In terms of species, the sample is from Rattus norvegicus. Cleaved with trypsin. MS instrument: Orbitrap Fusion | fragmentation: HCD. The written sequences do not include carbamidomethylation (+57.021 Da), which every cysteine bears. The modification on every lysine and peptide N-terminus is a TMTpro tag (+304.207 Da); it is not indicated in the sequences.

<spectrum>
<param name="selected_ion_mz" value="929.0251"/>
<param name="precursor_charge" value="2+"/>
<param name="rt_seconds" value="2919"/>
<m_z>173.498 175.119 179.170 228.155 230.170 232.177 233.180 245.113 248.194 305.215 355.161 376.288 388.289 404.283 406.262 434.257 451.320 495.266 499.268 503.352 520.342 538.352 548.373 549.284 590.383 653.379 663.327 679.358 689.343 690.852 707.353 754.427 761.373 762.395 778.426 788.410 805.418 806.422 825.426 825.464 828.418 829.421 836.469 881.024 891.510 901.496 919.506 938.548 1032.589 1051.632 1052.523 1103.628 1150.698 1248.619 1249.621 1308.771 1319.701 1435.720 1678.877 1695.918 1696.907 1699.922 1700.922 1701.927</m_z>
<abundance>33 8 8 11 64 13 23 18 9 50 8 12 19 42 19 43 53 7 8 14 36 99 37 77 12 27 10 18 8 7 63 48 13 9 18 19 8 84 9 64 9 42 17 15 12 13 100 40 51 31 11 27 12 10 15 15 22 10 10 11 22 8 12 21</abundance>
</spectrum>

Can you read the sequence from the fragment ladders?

Precursor m/z 929.0251, charge 2+, neutral mass 1856.036 Da.

We read the y series from the C-terminus, starting from water plus a proton (19.018):
y1 451.320: +432.302 = K(+304.21)
y2 538.352: +87.032 = S
y3 653.379: +115.027 = D
y4 754.427: +101.048 = T
y5 825.464: +71.037 = A
y6 938.548: +113.084 = L/I
y7 1051.632: +113.084 = L/I
y8 1150.698: +99.066 = V
y10 1308.771: +158.073 = a gap (could be A + S, or G + T, in either order)
Between the last y ion and the whole peptide (MH+): 548.27 = a gap (could be D + E, after taking off the terminal +304.21, in either order)

From a start of one proton (1.007), the b ions read from the N-terminal end:
b1 434.257: +433.250 = E with the terminal +304.21
b2 549.284: +115.027 = D
b4 707.353: +158.069 = a gap (could be A + S, or G + T, in either order)
b5 806.422: +99.069 = V
b6 919.506: +113.084 = L/I
b7 1032.589: +113.083 = L/I
b8 1103.628: +71.039 = A
b10 1319.701: +216.073 = a gap (could be D + T, or E + S, in either order)
Subtracting water and the last b ion from MH+: 519.33 = a gap (could be K(+304.21) + S, in either order)

Together the steps give ED<gap 158.069>VLLATDSK, with each open stretch written as its mass. Each L may be isoleucine.

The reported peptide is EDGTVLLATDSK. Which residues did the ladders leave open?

158.069 = GT (calculated 158.069)
The whole peptide comes to 1856.039 Da, against 1856.036 measured.

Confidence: 0.99
Interpreted peaks: {"whole tag": 305.215, "a1": 406.262, "b1": 434.257, "y1": 451.320, "y2-H2O": 520.342, "y2": 538.352, "b2": 549.284, "y3": 653.379, "a4": 679.358, "b4-H2O": 689.343, "b4": 707.353, "y4": 754.427, "a5": 778.426, "b5-H2O": 788.410, "b5": 806.422, "y5": 825.464, "a6": 891.510, "b6-H2O": 901.496, "b6": 919.506, "y6": 938.548, "b7": 1032.589, "y7": 1051.632, "b8": 1103.628, "y8": 1150.698, "y10": 1308.771, "b10": 1319.701}